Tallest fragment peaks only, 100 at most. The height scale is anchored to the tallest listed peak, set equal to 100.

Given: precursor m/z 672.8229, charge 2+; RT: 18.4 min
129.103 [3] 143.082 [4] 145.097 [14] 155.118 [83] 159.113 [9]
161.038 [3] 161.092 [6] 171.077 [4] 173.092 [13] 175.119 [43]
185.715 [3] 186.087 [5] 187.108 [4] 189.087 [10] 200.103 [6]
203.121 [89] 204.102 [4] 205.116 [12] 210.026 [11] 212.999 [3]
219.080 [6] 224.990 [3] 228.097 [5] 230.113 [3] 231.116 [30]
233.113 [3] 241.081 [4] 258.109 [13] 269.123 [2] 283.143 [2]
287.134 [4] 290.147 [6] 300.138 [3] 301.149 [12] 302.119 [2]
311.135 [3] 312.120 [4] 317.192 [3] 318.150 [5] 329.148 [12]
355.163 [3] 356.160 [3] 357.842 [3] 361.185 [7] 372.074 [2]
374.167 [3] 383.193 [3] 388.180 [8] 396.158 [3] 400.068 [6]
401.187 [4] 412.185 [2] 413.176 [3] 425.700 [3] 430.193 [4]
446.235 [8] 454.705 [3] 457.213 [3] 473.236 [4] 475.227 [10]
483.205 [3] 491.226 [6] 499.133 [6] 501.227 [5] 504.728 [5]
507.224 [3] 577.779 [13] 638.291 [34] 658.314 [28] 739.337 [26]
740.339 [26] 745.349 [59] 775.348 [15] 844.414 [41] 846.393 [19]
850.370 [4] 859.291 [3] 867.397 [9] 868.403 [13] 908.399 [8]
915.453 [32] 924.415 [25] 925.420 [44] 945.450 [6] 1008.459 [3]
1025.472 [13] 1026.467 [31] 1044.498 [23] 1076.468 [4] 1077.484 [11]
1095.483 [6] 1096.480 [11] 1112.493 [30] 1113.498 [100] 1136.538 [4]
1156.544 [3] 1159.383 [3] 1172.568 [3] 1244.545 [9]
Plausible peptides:
1) TAQEAVSPDEAAR - 99%
Precursor error: -0.4 ppm
Matched intensity: 26%
Marked peaks:
745.349	y7
175.119	y1
844.414	y8
915.453	y9
658.314	y6
1044.498	y10
145.097	a2
173.092	b2
577.779	y11-H2O^2
329.148	internal-AQE
301.149	b3
446.235	y4
501.227	b5
430.193	b4
473.236	a5
311.135	internal-AQE-H2O
317.192	y3
283.143	b3-H2O
412.185	b4-H2O
Apparently also in the isolation window: VMSTGQTYNADR, 2+, precursor 671.81. Ions: b2 231.116, y2 290.147, b3 318.150, y3 361.185, y4 475.227, y5 638.291, y6 739.337, y7 867.397, y8 924.415, y10 1112.493

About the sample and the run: The study's record names Escherichia coli and Saccharomyces cerevisiae. Trx-Pol32 RBM kinase reactions were reduced with TCEP, alkylated with iodoacetamide, desalted, digested with trypsin, cleaned up on C18, with optional TiO2 phosphopeptide enrichment. nanoLC on PepMap Neo C18, Orbitrap Exploris 480 with FAIMS, DDA HCD. Conditions of this sample: material: recombinant Trx-Pol32 RBM (aa 248-264) fusion protein expressed in E. coli; treatment: in vitro kinase reaction with TAP-tagged Cdc7. Protease for the digest: trypsin. Recorded with HCD fragmentation (instrument: Orbitrap Exploris 480).